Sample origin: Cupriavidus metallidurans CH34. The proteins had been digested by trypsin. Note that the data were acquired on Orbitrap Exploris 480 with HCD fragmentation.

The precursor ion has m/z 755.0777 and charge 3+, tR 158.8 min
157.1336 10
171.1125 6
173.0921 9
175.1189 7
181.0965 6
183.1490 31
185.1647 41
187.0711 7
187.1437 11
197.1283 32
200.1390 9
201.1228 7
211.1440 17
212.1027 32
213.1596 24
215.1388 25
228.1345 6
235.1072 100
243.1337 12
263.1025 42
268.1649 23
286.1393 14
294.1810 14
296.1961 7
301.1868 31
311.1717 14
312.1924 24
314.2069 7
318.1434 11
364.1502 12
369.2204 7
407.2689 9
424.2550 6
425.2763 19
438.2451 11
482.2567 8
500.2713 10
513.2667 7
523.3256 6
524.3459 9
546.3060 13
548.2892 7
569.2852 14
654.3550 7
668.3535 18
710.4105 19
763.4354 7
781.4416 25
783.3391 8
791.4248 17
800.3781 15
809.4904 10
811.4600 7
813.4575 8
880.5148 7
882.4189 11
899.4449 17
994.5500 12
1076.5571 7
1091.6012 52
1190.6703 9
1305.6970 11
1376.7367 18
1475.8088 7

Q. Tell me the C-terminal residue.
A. The residue is lysine (K).

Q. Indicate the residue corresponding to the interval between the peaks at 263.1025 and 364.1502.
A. The interval measures 101.0477 and matches threonine (T), residue mass 101.0477.

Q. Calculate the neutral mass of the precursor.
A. With 1.00728 as the proton mass, (m/z − 1.00728) × 3 = 2262.211 Da.

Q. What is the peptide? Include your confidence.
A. DFTPITLVADVPNVLVMHPGK, secure

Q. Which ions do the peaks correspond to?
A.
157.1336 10 none
171.1125 6 none
173.0921 9 none
175.1189 7 none
181.0965 6 none
183.1490 31 none
185.1647 41 none
187.0711 7 none
187.1437 11 none
197.1283 32 none
200.1390 9 none
201.1228 7 none
211.1440 17 none
212.1027 32 none
213.1596 24 none
215.1388 25 none
228.1345 6 none
235.1072 100 a2
243.1337 12 none
263.1025 42 b2
268.1649 23 none
286.1393 14 int. VAD
294.1810 14 int. TPI-18
296.1961 7 int. TLV-18
301.1868 31 y3
311.1717 14 int. VPN
312.1924 24 int. TPI
314.2069 7 int. TLV
318.1434 11 none
364.1502 12 b3
369.2204 7 none
407.2689 9 none
424.2550 6 int. PNVL
425.2763 19 int. PITL
438.2451 11 y4
482.2567 8 none
500.2713 10 none
513.2667 7 none
523.3256 6 int. PNVLV
524.3459 9 int. PITLV
546.3060 13 y10^2
548.2892 7 none
569.2852 14 y5
654.3550 7 none
668.3535 18 y6
710.4105 19 none
763.4354 7 none
781.4416 25 y7
783.3391 8 none
791.4248 17 none
800.3781 15 none
809.4904 10 none
811.4600 7 none
813.4575 8 none
880.5148 7 y8
882.4189 11 none
899.4449 17 none
994.5500 12 y9
1076.5571 7 none
1091.6012 52 y10
1190.6703 9 y11
1305.6970 11 y12
1376.7367 18 y13
1475.8088 7 y14

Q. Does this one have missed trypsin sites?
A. None present.